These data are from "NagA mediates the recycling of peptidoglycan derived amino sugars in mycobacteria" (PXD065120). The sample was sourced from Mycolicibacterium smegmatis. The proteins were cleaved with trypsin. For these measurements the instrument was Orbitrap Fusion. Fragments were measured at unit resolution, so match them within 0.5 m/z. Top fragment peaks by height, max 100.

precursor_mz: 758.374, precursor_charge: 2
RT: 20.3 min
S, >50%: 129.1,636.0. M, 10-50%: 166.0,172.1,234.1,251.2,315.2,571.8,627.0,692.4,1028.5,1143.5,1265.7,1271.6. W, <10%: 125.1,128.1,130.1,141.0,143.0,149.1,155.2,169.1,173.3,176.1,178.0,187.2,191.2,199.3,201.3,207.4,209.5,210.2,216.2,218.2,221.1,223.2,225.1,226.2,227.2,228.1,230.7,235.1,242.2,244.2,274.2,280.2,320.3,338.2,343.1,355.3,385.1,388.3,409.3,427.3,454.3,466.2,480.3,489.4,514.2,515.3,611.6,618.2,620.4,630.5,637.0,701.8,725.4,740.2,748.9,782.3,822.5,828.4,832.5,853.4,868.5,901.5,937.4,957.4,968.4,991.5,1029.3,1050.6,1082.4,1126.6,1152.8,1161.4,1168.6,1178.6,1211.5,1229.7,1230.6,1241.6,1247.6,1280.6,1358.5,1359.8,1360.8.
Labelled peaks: 234.1 [y2], 822.5 [y9], 937.4 [y10], 1265.7 [y13], 701.8 [y14²⁺], 251.2 [b2], 338.2 [b3], 466.2 [b4], 129.1 [y1-H2O], 216.2 [y2-H2O], 620.4 [y6-NH3], 320.3 [b3-H2O], 223.2 [a2]
Sequence: LHSQLDGGATSQSSK
Posterior probability: 0.99
Modifications: none; Elemental formula: C61H102N20O25; Monoisotopic mass: 1514.7325 Da; Share of listed intensity explained: 30%; Bonds covered: 7 of 14; Source protein: Biotin sulfoxide reductase bisC (Molybdopterin oxidoreductase) (bisC, I7G9A9); Species: Mycolicibacterium smegmatis; Measured neutral mass: 1514.733 Da